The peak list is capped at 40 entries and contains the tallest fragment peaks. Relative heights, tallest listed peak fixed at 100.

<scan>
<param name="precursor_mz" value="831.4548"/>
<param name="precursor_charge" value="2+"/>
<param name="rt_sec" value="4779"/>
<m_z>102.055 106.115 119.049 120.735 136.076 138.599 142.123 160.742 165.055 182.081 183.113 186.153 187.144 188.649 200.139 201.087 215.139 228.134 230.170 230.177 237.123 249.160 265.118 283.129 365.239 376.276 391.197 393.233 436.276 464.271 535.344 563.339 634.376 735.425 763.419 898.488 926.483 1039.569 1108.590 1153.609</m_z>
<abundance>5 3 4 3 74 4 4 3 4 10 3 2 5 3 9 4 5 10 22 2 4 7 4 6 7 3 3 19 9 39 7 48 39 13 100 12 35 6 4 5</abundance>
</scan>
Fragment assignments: 102.055 = immonium E | 136.076 = immonium Y | 182.081 = y(1) | 187.144 = internal IT-28 | 200.139 = internal LN-28 | 201.087 = internal AE | 215.139 = internal IT | 228.134 = internal LN | 230.170 = intact tag | 265.118 = y(2)-18 | 283.129 = y(2) | 365.239 = a(1) | 391.197 = internal YLN | 393.233 = b(1) | 436.276 = a(2) | 464.271 = b(2) | 535.344 = a(3) | 563.339 = b(3) | 634.376 = b(4) | 735.425 = a(5) | 763.419 = b(5) | 898.488 = a(6) | 926.483 = b(6) | 1039.569 = b(7) | 1153.609 = b(8)
Putative peptide: (tmt)-YAVAEYLNIITY
Probability correct: 99%
Mods: a TMT 6/10/11-plex tag on the N-terminus | Formula: C77[13C]4H121N14[15N]O22 | Matched intensity: 90% | From protein: DNA primase small subunit (Prim1, Q24317) | Protein positions: 201-212 | Cleavage: one end was not made by the enzyme | Order taken from the database: none

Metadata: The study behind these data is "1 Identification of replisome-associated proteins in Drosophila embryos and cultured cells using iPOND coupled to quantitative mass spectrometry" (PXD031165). The sample derives from Drosophila melanogaster. Sample details: material: whole embryos; time: 3-5 h after egg laying (post-MZT); extract: iPOND streptavidin pull-down of EdU-labelled nascent chromatin; multiplexed conditions: EdU pulse and thymidine chase replicates. Proteolysis: trypsin. Fragmentation technique: HCD.